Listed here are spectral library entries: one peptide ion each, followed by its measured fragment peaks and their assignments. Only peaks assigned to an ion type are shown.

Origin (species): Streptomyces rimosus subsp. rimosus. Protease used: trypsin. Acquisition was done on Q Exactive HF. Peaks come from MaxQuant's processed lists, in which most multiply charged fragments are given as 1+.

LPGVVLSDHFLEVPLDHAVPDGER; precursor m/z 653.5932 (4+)
183.15	17 (a2);
211.14	14 (b2);
254.15	24 (internal PGV);
256.17	6 (internal GVV);
268.17	7 (b3);
326.17	48 (internal EVP);
339.24	7 (a4);
353.22	14 (internal PGVV);
361.18	42 (y3);
367.24	5 (b4);
466.30	6 (b5);
534.27	6 (internal PLDHA);
573.26	89 (y5);
633.34	10 (internal PLDHAV);
672.33	40 (y6);
743.37	50 (y7);
773.90	11 (y14++);
781.45	5 (b8);
847.44	9 (y15++);
880.43	47 (y8);
918.51	10 (b9);
995.45	15 (y9);
1065.58	9 (b10);
1108.54	6 (y10);
1187.58	10 (y11-H2O);
1205.59	100 (y11);
1830.92	9 (y16);
2032.98	16 (y18);
2146.06	29 (y19);
2245.13	25 (y20);
2344.20	9 (y21);
2383.21	6 (y22-H2O);
2401.22	42 (y22);
2480.27	5 (y23-H2O);
2498.27	38 (y23)
Certainty: 99%

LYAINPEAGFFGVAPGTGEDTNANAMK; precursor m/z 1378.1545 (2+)
212.10	2 (internal NP);
227.10	5 (internal PE);
228.13	3 (internal IN);
249.16	7 (a2);
277.16	18 (b2);
298.14	6 (internal PEA);
299.17	3 (internal AIN);
341.15	2 (internal NPE);
348.19	26 (b3);
355.16	2 (internal PEAG);
412.18	2 (internal NPEA);
433.28	3 (a4);
461.28	2 (b4);
462.23	11 (internal YAIN);
502.23	3 (internal PEAGF);
534.27	2 (y5);
558.30	3 (b5-NH3);
575.32	5 (b5);
648.32	3 (y6);
749.36	13 (y7);
784.39	3 (b7-NH3);
855.44	2 (b8-NH3);
864.40	5 (y8);
872.46	2 (b8);
1050.45	9 (y10);
1059.52	2 (b10-NH3);
1076.54	2 (b10);
1208.53	6 (y12);
1287.57	6 (y13-H2O);
1288.55	9 (y13-NH3);
1305.58	100 (y13);
1358.60	7 (y14-H2O);
1475.67	4 (y15);
1532.70	26 (y16);
1679.77	15 (y17);
1826.84	4 (y18);
1883.85	7 (y19);
1954.90	4 (y20);
2180.98	24 (y22);
2295.02	3 (y23)
Certainty: 99%

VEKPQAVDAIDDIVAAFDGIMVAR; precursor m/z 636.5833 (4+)
175.12	9 (y1);
185.13	2 (internal AI);
185.17	2 (internal IV-CO);
187.07	2 (internal DA);
191.12	6 (internal AF-CO);
201.12	8 (a2);
213.16	2 (internal IV);
219.11	3 (internal AF);
226.12	3 (internal PQ);
229.12	10 (b2);
231.06	4 (internal DD);
235.11	2 (internal FD-CO);
240.13	4 (internal EK-H2O);
242.15	3 (internal VAA);
246.16	8 (y2);
258.15	3 (internal EK);
263.10	6 (internal FD);
286.14	5 (internal AVD);
297.16	3 (internal PQA);
300.16	5 (internal DAI);
302.15	3 (internal GIM);
320.12	4 (internal FDG);
328.20	2 (y3-NH3);
334.14	2 (internal AFD);
344.15	13 (internal IDD);
345.23	11 (y3);
357.21	2 (b3);
396.22	4 (internal PQAV);
399.22	2 (internal VDAI);
415.18	6 (internal DAID);
425.25	3 (internal KPQA);
443.21	3 (internal DDIV);
459.24	2 (y4-NH3);
476.27	37 (y4);
511.25	5 (internal PQAVD);
582.29	4 (internal PQAVDA);
589.35	8 (y5);
646.37	73 (y6);
653.36	13 (b6);
752.43	14 (b7);
761.40	60 (y7);
867.46	16 (b8);
890.46	4 (y8-H2O);
908.47	62 (y8);
920.48	2 (b9-H2O);
938.50	48 (b9);
961.49	4 (y9-H2O);
979.50	46 (y9);
1032.54	4 (y10-H2O);
1050.54	57 (y10);
1051.58	5 (b10);
1149.61	12 (y11);
1166.61	14 (b11);
1263.62	2 (b12-H2O);
1281.64	100 (b12);
1366.72	13 (a13);
1376.70	2 (b13-H2O);
1394.72	14 (b13)
Certainty: 99%